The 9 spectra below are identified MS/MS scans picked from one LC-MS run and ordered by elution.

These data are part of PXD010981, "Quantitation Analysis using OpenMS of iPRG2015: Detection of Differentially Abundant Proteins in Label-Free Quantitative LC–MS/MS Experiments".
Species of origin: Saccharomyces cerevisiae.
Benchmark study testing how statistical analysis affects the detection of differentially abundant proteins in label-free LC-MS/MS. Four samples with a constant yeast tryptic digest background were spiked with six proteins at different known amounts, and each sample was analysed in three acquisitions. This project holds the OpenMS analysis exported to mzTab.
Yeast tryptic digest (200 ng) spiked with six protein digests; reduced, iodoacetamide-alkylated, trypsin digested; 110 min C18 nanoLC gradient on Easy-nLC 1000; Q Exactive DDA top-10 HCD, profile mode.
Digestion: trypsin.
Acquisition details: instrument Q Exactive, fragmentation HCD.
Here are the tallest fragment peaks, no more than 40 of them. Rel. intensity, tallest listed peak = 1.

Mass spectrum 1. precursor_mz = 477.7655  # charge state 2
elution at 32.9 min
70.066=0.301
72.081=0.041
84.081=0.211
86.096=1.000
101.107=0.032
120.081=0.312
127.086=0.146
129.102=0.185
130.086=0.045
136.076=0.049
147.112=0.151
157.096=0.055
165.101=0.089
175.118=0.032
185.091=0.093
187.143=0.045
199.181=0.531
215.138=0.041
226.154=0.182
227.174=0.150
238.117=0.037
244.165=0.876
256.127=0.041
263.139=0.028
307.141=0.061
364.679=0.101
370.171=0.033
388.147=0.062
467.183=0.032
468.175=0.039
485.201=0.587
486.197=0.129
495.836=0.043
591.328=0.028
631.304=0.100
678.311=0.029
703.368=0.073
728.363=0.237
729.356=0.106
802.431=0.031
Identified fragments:
86.10: L/I immonium
244.17: y2
485.20: int. PSAND
199.18: a2
70.07: P immonium
728.36: y7
84.08: K-NH3 immonium
129.10: y1-H2O
226.15: y2-H2O
147.11: y1
227.17: b2
364.68: y7^2+
631.30: y6
185.09: int. PS
388.15: int. SAND
157.10: int. PS-CO
130.09: y1-NH3
256.13: int. PSA
238.12: int. PSA-H2O
370.17: int. PSAN
101.11: K immonium
Leading candidate: ILPSANDPK 98%
Species: Saccharomyces cerevisiae | Order not fixed by the main ion series: S4-D7

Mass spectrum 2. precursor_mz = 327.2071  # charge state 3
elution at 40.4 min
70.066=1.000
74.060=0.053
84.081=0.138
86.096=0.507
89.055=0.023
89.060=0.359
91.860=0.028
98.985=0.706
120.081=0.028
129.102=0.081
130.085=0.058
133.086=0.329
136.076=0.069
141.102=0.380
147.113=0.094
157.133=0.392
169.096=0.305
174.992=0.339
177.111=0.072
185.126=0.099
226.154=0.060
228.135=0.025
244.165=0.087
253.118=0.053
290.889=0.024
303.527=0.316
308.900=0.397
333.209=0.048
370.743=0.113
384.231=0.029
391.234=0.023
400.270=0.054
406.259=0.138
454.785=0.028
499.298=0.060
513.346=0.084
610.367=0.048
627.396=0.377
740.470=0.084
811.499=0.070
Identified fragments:
70.07: P immonium
86.10: L/I immonium
157.13: int. AI-CO
141.10: a2
627.40: y5
303.53: y8^3+
169.10: b2
84.08: K-NH3 immonium
406.26: y7^2+
370.74: y6^2+
185.13: int. AI
147.11: y1
244.17: y2
740.47: y6
513.35: y4
129.10: y1-H2O
811.50: y7
226.15: y2-H2O
130.09: y1-NH3
400.27: y3
74.06: y1^2+
610.37: y5-NH3
384.23: int. NLR
454.79: y8^2+
228.14: int. IN
Leading candidate: APAINLRPK 99%
Species: Saccharomyces cerevisiae | Order not fixed by the main ion series: none

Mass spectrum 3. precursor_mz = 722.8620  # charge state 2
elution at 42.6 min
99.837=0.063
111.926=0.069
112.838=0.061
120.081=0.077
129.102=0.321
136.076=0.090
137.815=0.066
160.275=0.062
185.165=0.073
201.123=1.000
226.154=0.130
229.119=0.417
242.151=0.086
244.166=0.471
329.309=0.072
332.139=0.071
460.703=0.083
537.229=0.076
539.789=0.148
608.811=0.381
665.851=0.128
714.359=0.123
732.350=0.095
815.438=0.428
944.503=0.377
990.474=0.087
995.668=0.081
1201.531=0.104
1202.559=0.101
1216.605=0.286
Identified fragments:
201.12: a2
244.17: y2
815.44: y7
229.12: b2
608.81: y11^2+
944.50: y8
129.10: y1-H2O
1216.61: y11
226.15: y2-H2O
714.36: parent-NH3^2+
990.47: b9
120.08: F immonium
Leading candidate: DLGTNEGFRPNPK 90%
Species: Saccharomyces cerevisiae | Order not fixed by the main ion series: D1-L2, G3-N5, G7-R9, P10-N11, P12-K13

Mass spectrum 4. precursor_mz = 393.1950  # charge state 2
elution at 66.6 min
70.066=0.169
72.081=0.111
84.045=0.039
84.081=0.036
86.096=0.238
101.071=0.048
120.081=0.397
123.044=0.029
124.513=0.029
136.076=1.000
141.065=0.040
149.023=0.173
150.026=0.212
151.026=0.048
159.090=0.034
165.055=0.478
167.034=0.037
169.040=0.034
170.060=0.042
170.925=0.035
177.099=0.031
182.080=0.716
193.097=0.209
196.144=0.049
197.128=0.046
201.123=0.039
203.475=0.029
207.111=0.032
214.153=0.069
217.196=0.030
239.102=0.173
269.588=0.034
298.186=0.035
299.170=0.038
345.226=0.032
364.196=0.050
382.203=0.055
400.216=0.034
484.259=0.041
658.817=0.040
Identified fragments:
136.08: Y immonium
182.08: y1
120.08: F immonium
86.10: L/I immonium
239.10: y2
214.15: a2
382.20: b4-H2O
101.07: a1
84.05: Q-NH3 immonium
400.22: b4
Leading candidate: QLASFGY 85%; alternatively other 15%
Species: Saccharomyces cerevisiae | Order not fixed by the main ion series: Q1-S4

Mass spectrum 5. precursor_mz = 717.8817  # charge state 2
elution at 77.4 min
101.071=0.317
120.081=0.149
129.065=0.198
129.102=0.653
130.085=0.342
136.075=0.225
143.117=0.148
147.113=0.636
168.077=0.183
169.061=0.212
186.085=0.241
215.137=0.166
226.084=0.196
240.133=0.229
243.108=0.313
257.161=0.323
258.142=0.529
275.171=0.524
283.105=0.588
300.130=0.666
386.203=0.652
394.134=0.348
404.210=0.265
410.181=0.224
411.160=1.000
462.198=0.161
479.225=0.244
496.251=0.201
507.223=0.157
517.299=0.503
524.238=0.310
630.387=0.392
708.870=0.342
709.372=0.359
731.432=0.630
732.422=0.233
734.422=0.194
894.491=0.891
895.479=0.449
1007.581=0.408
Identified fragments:
411.16: b4-NH3
894.49: y7
300.13: b3
129.10: y1-H2O
386.20: y3-H2O
147.11: y1
731.43: y6
283.11: b3-NH3
258.14: y2-NH3
275.17: y2
517.30: y4
1007.58: y8
630.39: y5
709.37: parent-NH3^2+
130.09: y1-NH3
708.87: parent-H2O^2+
257.16: y2-H2O
101.07: a1
243.11: int. NQ
524.24: b5-NH3
404.21: y3
186.09: b2
136.08: Y immonium
410.18: b4-H2O
169.06: b2-NH3
168.08: b2-H2O
215.14: int. TL
Leading candidate: QGNQLYTLLEQK 99%
Species: Saccharomyces cerevisiae | Order not fixed by the main ion series: Q1-G2

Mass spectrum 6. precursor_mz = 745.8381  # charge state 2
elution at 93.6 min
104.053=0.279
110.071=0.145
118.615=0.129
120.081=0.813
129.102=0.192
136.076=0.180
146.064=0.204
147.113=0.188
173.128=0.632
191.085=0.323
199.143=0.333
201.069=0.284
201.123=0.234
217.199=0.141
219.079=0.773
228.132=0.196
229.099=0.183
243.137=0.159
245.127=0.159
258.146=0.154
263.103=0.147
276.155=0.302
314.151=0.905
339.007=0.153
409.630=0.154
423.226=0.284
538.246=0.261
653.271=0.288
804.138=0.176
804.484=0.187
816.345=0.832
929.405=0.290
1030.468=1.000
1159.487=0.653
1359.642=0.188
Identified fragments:
1030.47: y8
314.15: b3-H2O
816.35: y6
120.08: F immonium
219.08: b2
173.13: int. SI-CO
191.09: a2
276.16: y2
653.27: y5
201.07: b2-H2O
423.23: y3
104.05: M immonium
538.25: y4
201.12: int. SI
129.10: y1-H2O
147.11: y1
1359.64: y11
136.08: Y immonium
258.15: y2-H2O
263.10: int. DF
Leading candidate: MSIETLYDDFEK 99%
Species: Saccharomyces cerevisiae | Order not fixed by the main ion series: I3-E4, T5-L6

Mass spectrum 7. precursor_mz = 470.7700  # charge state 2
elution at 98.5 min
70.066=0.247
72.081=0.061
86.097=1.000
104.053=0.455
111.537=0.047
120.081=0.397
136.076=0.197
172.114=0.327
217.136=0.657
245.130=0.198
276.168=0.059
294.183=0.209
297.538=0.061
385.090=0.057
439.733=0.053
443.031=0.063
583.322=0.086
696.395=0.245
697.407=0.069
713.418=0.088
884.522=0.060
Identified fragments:
86.10: L/I immonium
217.14: a2
104.05: M immonium
120.08: F immonium
696.40: y6
294.18: y2
245.13: b2
583.32: y5
276.17: y2-H2O
Leading candidate: MLLAAFFK 90%
Species: Saccharomyces cerevisiae | Order not fixed by the main ion series: M1-L2, A4-F6, F7-K8

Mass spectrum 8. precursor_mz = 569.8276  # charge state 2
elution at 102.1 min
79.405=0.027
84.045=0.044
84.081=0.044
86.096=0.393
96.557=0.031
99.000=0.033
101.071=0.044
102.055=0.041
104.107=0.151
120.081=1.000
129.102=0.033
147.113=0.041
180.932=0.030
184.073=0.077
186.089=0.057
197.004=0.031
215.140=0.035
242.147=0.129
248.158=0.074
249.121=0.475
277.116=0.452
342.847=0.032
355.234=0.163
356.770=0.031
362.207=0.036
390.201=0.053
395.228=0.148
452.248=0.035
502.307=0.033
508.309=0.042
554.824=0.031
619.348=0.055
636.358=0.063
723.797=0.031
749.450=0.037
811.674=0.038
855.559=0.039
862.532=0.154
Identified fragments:
120.08: F immonium
249.12: a2
277.12: b2
86.10: L/I immonium
355.23: int. LIQ
862.53: y7
395.23: y3
242.15: int. IQ
248.16: y2
636.36: y5
619.35: y5-NH3
390.20: b3
84.08: K-NH3 immonium
101.07: Q immonium
84.05: E-H2O immonium
508.31: y4
147.11: y1
102.06: E immonium
749.45: y6
362.21: a3
129.10: y1-H2O
Leading candidate: FELIQIFTK 99%
Species: Saccharomyces cerevisiae | Order not fixed by the main ion series: F1-E2

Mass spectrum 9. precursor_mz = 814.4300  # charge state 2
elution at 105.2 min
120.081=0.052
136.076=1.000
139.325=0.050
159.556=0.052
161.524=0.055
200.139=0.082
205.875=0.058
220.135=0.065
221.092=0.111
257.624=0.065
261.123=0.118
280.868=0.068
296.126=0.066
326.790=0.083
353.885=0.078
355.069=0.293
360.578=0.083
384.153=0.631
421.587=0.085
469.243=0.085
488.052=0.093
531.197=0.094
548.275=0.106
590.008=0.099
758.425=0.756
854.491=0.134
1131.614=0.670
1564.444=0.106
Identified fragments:
136.08: Y immonium
758.43: y6
1131.61: y9
384.15: b3
854.49: y7-NH3
261.12: int. PY
221.09: b2
548.28: y4
Leading candidate: YGYIPYLPISWQK 90%
Species: Saccharomyces cerevisiae | Order not fixed by the main ion series: Y1-G2, P5-L7, P8-I9, S10-K13